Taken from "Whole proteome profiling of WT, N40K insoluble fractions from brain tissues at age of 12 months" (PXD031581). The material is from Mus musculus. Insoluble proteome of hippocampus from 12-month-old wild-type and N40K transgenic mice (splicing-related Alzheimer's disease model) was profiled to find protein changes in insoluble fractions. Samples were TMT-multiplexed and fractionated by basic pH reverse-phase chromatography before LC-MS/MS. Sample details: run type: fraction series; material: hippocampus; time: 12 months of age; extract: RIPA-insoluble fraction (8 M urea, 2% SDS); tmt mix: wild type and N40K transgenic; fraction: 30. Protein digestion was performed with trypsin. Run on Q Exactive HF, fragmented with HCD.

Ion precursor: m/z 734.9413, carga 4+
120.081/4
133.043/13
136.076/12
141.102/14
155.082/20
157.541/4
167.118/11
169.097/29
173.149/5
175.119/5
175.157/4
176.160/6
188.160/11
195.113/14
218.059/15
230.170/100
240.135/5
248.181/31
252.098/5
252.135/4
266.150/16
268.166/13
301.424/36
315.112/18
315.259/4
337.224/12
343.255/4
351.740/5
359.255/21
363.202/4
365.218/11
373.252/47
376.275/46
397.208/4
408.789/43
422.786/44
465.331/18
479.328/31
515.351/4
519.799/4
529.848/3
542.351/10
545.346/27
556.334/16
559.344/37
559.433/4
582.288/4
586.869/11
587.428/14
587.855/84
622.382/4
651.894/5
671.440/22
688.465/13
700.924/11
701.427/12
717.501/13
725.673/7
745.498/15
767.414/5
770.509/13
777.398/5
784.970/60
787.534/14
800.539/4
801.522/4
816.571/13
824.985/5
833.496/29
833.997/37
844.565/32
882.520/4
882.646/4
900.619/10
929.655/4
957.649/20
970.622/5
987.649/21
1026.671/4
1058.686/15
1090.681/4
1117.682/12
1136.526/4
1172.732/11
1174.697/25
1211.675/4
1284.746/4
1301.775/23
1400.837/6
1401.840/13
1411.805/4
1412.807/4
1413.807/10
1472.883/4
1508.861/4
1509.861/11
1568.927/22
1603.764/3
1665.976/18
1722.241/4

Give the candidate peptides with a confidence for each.
(tmt)-K(tmt)GTVLC(cam)GPPPAVENASLVGVRK(tmt)
P(correct): 99%

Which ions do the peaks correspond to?
230.17 (cleaved tag), 587.86 (b7(2+)), 784.97 (y13(2+)), 373.25 (b3(2+)), 376.28 (y1), 422.79 (b4(2+)), 834.00 (y14(2+)+i), 559.34 (b6(2+)), 844.57 (b4), 479.33 (b5(2+)), 169.10 (int. PA), 833.50 (y14(2+)), 1174.70 (b7), 1301.78 (y10), 671.44 (y4-17), 1568.93 (y13), 987.65 (y7), 155.08 (int. GP), 957.65 (b5), 1665.98 (y14), 315.11 (int. C(cam)GP), 266.15 (int. PPA), 745.50 (b3), 218.06 (int. C(cam)G), 1058.69 (y8), 787.53 (y5), 141.10 (int. PA-28), 195.11 (int. PP), 587.43 (b1), 688.47 (y4), 717.50 (a3), 268.17 (int. PAV), 816.57 (a4), 770.51 (y5-17), 133.04 (C(cam) immonium), 701.43 (y11(2+)+i), 1117.68 (b6), 586.87 (y9(2+)), 365.22 (int. PPAV), 1172.73 (y9), 167.12 (int. PP-28), 700.92 (y11(2+)), 900.62 (y6), 1400.84 (y11), 824.99 (y14-17(2+)), 970.62 (y7-17), 515.35 (y2-17), 397.21 (int. PAVE), 582.29 (int. PAVENA), 252.14 (int. GPP), 363.20 (int. PPPA), 1284.75 (y10-17), 929.66 (a5), 559.43 (a1), 529.85 (y8(2+))

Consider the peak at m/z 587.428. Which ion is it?
The annotation at m/z 587.428 is b1, which stands for the first residue (K), charge 1+.

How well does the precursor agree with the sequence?
From the calculated m/z, 734.9385, an error of +3.8 ppm follows.